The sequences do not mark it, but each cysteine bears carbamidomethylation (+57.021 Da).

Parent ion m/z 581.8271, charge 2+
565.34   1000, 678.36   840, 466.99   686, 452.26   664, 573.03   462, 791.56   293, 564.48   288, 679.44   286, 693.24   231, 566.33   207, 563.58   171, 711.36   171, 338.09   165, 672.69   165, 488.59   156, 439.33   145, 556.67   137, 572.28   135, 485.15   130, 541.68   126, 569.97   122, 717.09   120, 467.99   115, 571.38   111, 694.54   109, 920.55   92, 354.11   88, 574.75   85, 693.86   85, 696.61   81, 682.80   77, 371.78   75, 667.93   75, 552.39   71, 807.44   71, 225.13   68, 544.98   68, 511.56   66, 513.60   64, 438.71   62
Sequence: ELEIILNYR
Probability: 99%
PTMs: none
Molecular formula: C53H87N13O16
Theoretical neutral mass: 1161.6394 Da
Bond coverage: 6 of 8
Order not shown by the fragments: E1-L2, Y8-R9
Peak labels:
565.34   1000 "y4", 678.36   840 "y5", 466.99   686 "?", 452.26   664 "y3", 573.03   462 "parent-H2O^2", 791.56   293 "y6", 564.48   288 "?", 679.44   286 "y5 M+1", 693.24   231 "b6-H2O", 566.33   207 "y4 M+1", 563.58   171 "?", 711.36   171 "b6", 338.09   165 "y2", 672.69   165 "?", 488.59   156 "?", 439.33   145 "?", 556.67   137 "?", 572.28   135 "?", 485.15   130 "b4", 541.68   126 "?", 569.97   122 "?", 717.09   120 "?", 467.99   115 "?", 571.38   111 "?", 694.54   109 "?", 920.55   92 "y7", 354.11   88 "b3-H2O", 574.75   85 "?", 693.86   85 "?", 696.61   81 "?", 682.80   77 "?", 371.78   75 "?", 667.93   75 "?", 552.39   71 "?", 807.44   71 "b7-H2O", 225.13   68 "b2-H2O", 544.98   68 "?", 511.56   66 "?", 513.60   64 "?", 438.71   62 "?"

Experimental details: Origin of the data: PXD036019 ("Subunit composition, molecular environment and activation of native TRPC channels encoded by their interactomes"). The study covers Mus musculus and Rattus norvegicus. Experimental condition: material: brain plasma membrane-enriched fraction; genotype: wild type; extract: solubilised in ComplexioLyte CL-47. For digestion, trypsin was used. Fragments were measured at unit resolution, so match them within 0.5 m/z.